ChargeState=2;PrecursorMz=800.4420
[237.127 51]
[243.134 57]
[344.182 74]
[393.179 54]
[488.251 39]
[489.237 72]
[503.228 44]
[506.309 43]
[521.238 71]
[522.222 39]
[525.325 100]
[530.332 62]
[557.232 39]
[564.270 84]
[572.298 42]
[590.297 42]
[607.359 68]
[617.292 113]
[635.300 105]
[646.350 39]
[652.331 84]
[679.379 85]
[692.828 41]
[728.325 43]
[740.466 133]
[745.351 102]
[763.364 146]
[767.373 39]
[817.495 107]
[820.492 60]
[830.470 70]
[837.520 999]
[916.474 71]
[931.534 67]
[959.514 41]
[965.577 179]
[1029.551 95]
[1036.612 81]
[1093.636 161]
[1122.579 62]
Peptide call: LETYGAQPPIELLR, uncertain; or LETYGAQPPIELIR, uncertain
Neutral mass: 1598.869 Da
Assignments, assuming the first: b2 at 243.134 | b3 at 344.182 | TYGA internal at 393.179 | b4-18 at 489.237 | y4 at 530.332 | b5 at 564.270 | b6-18 at 617.292 | b6 at 635.300 | y12^2+ at 679.379 | y6 at 740.466 | b7-18 at 745.351 | b7 at 763.364 | y7-17 at 820.492 | y7 at 837.520 | y8 at 965.577 | y9 at 1036.612 | y10 at 1093.636

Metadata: Taxon: Adineta vaga. Conditions of this sample: material: whole animal soluble protein extract. Cleavage enzyme: trypsin. Run on timsTOF Pro.